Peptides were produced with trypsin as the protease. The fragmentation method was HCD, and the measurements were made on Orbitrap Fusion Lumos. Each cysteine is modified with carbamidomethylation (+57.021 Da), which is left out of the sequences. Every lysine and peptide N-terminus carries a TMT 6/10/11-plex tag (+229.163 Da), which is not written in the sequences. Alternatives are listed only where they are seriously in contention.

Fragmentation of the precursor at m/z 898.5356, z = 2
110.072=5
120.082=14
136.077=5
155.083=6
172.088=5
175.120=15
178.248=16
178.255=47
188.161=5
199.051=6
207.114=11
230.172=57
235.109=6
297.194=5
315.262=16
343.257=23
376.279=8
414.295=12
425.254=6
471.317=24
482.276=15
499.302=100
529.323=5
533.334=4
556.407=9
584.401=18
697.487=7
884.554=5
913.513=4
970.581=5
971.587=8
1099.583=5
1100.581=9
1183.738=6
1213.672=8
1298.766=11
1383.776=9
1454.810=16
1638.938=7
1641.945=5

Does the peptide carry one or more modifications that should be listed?
No, none to report.

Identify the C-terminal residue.
Arginine, R.

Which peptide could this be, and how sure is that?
{"IAGIIGESIVDGPGIR": "99%"}

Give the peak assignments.
175.120,y_1
499.302,y_5
913.513,y_9
1099.583,y_11
343.257,b_1
414.295,b_2
471.317,b_3
584.401,b_4
697.487,b_5
970.581,b_8
425.254,y_4-NH3
482.276,y_5-NH3
315.262,a_1
556.407,a_4
155.083,internal GP
230.172,cleaved tag

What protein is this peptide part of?
Anaerobic ribonucleoside-triphosphate reductase-activating protein (Dhaf_0350, B8G1P4), residues 8 to 23.